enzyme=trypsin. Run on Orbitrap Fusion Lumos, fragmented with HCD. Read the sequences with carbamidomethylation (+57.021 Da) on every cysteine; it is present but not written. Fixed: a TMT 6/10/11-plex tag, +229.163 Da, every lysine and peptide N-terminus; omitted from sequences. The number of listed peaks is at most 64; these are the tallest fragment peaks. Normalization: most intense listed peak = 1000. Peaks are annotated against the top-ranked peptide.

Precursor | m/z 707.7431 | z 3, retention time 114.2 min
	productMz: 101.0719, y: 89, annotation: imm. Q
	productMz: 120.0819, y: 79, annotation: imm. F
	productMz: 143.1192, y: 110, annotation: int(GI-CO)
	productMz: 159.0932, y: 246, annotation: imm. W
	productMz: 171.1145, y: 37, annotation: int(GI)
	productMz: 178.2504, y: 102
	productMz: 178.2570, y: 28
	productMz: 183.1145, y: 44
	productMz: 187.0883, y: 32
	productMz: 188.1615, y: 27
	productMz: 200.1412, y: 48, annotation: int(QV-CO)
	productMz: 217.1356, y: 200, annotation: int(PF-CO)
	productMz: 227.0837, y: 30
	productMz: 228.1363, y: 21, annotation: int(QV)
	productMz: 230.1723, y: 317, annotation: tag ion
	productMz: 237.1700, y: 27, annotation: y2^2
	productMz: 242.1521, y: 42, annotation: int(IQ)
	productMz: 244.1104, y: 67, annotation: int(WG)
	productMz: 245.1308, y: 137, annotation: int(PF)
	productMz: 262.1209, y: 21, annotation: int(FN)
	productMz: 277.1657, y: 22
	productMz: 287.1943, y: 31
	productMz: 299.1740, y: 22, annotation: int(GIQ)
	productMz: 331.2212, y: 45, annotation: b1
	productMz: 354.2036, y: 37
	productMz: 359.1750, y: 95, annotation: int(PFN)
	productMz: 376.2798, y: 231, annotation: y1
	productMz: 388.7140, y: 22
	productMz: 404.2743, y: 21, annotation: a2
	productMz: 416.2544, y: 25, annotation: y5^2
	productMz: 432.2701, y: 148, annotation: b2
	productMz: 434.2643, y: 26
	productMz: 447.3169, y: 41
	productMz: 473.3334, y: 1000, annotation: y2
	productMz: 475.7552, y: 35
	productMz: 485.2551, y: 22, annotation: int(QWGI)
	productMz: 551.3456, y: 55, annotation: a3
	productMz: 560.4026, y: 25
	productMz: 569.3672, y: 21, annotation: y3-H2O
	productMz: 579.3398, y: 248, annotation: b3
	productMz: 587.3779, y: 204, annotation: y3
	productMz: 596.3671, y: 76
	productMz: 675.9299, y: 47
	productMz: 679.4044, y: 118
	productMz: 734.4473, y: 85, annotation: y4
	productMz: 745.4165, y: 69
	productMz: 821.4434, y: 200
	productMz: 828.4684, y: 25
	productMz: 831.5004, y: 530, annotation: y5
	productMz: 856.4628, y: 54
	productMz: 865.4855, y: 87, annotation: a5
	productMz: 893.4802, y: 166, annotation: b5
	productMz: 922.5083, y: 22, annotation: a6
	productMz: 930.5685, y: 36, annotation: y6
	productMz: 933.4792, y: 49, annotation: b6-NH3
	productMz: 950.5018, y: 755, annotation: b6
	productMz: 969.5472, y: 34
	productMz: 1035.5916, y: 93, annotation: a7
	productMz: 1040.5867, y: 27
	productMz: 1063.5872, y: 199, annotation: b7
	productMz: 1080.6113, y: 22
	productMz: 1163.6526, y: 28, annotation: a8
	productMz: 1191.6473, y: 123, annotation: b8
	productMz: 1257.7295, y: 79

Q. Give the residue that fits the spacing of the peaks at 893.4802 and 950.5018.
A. The gap is 57.0216, which matches glycine (G), residue mass 57.0215.

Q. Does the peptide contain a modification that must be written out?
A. No.

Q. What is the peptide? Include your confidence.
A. TTFQWGIQVPFNPK - 99%

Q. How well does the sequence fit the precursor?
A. Calculation gives m/z 707.7348, hence an error of +11.8 ppm.

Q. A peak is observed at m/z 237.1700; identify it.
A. m/z 237.1700 is assigned as y2^2, that is, the last 2 residues (PK), charge 2+.

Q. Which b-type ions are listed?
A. b1, b2, b3, b5, b6, b7 and b8.

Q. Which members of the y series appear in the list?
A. y1, y2, y3, y4, y5 and y6.